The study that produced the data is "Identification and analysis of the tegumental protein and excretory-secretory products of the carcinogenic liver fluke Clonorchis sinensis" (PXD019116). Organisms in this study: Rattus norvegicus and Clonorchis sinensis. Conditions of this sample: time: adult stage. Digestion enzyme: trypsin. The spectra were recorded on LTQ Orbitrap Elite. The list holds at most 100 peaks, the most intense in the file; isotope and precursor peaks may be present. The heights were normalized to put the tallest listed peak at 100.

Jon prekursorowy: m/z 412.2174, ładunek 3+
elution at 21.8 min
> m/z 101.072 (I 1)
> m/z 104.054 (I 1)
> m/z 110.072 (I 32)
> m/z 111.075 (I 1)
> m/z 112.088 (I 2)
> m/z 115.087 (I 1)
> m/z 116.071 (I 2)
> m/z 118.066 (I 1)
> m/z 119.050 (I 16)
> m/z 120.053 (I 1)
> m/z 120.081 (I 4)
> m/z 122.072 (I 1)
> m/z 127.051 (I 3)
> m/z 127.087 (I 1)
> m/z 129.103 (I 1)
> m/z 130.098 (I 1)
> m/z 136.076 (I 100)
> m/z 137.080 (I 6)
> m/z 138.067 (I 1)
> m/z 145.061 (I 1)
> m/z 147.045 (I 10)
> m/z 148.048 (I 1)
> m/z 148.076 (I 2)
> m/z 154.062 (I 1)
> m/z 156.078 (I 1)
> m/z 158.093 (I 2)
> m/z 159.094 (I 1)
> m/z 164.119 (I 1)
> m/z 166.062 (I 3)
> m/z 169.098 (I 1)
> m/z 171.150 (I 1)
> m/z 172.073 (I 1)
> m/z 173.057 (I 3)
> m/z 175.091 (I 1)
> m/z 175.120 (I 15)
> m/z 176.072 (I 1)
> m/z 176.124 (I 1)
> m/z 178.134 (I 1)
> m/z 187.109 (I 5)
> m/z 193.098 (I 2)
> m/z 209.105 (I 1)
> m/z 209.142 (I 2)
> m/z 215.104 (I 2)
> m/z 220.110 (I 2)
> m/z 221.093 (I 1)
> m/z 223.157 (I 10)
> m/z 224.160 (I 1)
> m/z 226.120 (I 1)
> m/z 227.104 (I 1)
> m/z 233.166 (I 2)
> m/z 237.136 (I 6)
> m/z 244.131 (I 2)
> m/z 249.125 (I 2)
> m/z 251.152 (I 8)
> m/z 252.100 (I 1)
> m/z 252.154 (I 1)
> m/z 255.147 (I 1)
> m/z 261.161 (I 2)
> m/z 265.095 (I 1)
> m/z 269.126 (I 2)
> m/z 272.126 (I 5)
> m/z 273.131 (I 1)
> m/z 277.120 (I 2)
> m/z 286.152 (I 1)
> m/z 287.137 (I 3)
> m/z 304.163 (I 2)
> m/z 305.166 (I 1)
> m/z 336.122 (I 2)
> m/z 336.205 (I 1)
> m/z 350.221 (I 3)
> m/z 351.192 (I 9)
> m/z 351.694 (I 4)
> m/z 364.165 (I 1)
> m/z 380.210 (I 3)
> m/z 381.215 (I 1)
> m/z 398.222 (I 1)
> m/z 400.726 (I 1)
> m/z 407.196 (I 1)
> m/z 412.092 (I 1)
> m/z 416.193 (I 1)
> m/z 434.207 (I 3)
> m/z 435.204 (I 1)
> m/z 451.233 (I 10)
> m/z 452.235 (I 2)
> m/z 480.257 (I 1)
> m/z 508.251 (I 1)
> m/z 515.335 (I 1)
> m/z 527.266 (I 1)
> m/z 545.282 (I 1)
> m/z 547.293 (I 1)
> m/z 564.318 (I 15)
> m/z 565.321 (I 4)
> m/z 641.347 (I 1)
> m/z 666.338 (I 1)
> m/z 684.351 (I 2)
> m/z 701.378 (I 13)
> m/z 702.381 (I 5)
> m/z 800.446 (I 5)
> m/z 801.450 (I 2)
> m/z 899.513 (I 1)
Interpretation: YGDVVHLFER (confidence 0.99)
Formula: C57H83N15O16
Calculated mass: 1233.6142 Da
Precursor error: +13.1 ppm
Intensity explained: 81%
Measured neutral mass: 1233.630 Da
Residues whose order the peaks leave open: Y1-G2
Annotation: 110.07 [H immonium], 111.08 [H immonium 13C], 112.09 [R-NH3 immonium], 120.08 [F immonium], 136.08 [Y immonium], 137.08 [Y immonium 13C], 145.06 [internal GD-CO], 158.09 [y(1)-NH3+], 173.06 [internal GD], 175.12 [y(1)+], 176.12 [y(1)+ 13C], 187.11 [internal DV-CO], 193.10 [a(2)+], 209.14 [internal VH-CO], 215.10 [internal DV], 221.09 [b(2)+], 223.16 [internal HL-CO], 224.16 [internal HL-CO 13C], 226.12 [y(3)++], 233.17 [internal LF-CO], 237.14 [internal VH], 249.13 [internal FE-CO], 251.15 [internal HL], 252.15 [internal HL 13C], 261.16 [internal LF], 272.13 [internal GDV], 273.13 [internal GDV 13C], 277.12 [internal FE], 286.15 [y(2)-H2O+], 287.14 [y(2)-NH3+], 304.16 [y(2)+], 305.17 [y(2)+ 13C], 336.12 [b(3)+], 336.21 [internal VVH], 350.22 [internal VHL], 351.19 [y(5)++], 351.69 [y(5)++ 13C], 398.22 [internal HLF], 400.73 [y(6)++], 434.21 [y(3)-NH3+], 451.23 [y(3)+], 452.24 [y(3)+ 13C], 527.27 [internal HLFE], 547.29 [y(4)-NH3+], 564.32 [y(4)+], 565.32 [y(4)+ 13C], 684.35 [y(5)-NH3+], 701.38 [y(5)+], 702.38 [y(5)+ 13C], 800.45 [y(6)+], 801.45 [y(6)+ 13C], 899.51 [y(7)+]